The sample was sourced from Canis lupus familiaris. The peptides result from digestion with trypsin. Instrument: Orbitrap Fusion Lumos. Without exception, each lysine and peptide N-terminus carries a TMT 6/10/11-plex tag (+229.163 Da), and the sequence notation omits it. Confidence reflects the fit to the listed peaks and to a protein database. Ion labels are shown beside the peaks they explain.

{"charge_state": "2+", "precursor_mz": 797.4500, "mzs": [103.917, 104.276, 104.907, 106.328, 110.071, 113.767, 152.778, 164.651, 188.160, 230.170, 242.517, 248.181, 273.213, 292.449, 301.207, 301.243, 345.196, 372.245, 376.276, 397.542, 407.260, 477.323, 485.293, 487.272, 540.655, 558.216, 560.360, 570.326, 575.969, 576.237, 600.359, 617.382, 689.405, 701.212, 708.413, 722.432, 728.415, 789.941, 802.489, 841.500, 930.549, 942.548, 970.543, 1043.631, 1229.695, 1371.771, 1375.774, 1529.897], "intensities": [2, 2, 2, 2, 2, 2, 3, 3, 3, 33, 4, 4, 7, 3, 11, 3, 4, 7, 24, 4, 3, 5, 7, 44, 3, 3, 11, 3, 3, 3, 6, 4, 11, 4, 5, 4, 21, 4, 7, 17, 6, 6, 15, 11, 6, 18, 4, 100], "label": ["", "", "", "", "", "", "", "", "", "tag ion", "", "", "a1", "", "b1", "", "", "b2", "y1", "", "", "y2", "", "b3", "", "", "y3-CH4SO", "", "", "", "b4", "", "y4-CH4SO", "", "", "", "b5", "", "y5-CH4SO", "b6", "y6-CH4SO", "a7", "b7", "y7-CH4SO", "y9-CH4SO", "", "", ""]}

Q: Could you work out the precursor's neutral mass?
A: 1592.885 Da, which is the difference m/z − 1.00728 multiplied by 2.

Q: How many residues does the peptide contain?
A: Residues: 10.

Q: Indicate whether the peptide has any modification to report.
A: Affirmative: oxidation on M8.

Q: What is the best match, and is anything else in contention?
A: AADLQLEM[+15.9949]TK (near certain, 99%)

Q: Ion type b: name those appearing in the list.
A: b1, b2, b3, b4, b5, b6 and b7.